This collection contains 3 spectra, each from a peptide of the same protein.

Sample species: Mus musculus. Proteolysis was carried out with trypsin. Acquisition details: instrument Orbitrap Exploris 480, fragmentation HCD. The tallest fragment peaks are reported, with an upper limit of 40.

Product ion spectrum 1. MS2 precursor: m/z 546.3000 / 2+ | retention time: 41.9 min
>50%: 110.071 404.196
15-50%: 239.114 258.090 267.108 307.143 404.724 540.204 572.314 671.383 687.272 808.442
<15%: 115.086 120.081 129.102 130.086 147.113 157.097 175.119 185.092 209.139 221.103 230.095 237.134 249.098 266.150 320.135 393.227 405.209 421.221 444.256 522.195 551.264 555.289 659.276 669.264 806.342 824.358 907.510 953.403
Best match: SPVHVQPTAR
Estimated confidence: 0.99
Peak labels: 110.071 is H immonium, 671.383 is y6, 808.442 is y7, 404.724 is y7^2+, 572.314 is y5, 444.256 is y4, 157.097 is a2, 907.510 is y8, 185.092 is b2, 175.119 is y1, 237.134 is int. VH, 421.221 is b4, 209.139 is int. VH-CO, 393.227 is a4, 266.150 is b3-H2O, 555.289 is y5-NH3
Likely co-fragmented peptide: HEASDFPC(cam)K (2+), giving 147.113 is y1, 267.108 is b2, 307.143 is y2, 404.196 is y3, 540.204 is b5, 551.264 is y4, 687.272 is b6, 824.358 is y7, 953.403 is y8

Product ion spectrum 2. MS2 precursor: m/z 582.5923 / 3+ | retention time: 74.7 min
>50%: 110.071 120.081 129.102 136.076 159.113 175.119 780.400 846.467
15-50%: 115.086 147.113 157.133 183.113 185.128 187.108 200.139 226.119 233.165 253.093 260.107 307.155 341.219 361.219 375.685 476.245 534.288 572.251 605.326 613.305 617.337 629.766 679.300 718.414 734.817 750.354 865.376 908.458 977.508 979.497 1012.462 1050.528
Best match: YPQVDMFDHHDSVR
Estimated confidence: 0.99
Peak labels: 136.076 is Y immonium, 110.071 is H immonium, 159.113 is int. SV-CO, 175.119 is y1, 120.081 is F immonium, 613.305 is y5, 187.108 is int. SV, 226.119 is int. PQ, 476.245 is y4, 361.219 is y3, 375.685 is y6^2+, 734.817 is y12-NH3^2+, 679.300 is y11^2+, 629.766 is y10^2+, 572.251 is y9^2+, 307.155 is y5^2+, 1012.462 is y8, 253.093 is int. DH

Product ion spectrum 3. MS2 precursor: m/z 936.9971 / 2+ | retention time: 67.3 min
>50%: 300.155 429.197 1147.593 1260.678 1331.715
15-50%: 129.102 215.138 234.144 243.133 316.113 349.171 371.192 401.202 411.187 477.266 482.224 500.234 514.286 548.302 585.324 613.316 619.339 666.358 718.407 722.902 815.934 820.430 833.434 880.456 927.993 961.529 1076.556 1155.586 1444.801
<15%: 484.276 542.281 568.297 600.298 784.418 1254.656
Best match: LEGELALADKDVAAKDSK
Estimated confidence: 0.99
Peak labels: 1147.593 is y11, 1260.678 is y12, 1331.715 is y13, 300.155 is b3, 429.197 is b4, 1076.556 is y10, 234.144 is y2, 243.133 is b2, 349.171 is y3, 961.529 is y9, 815.934 is y16^2+, 613.316 is b6, 129.102 is y1-H2O, 619.339 is y6, 548.302 is y5, 215.138 is a2, 477.266 is y4, 718.407 is y7, 833.434 is y8, 927.993 is precursor-H2O^2+, 722.902 is y14^2+, 371.192 is int. GELA, 401.202 is a4, 820.430 is b16^2+, 1444.801 is y14, 316.113 is int. EGE, 1155.586 is b11, 411.187 is b4-H2O, 666.358 is y13^2+, 514.286 is a5, 585.324 is a6, 880.456 is y17^2+, 1254.656 is b12, 542.281 is b5

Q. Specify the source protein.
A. AHNAK nucleoprotein 2 (Ahnak2, A0A7N9VR94).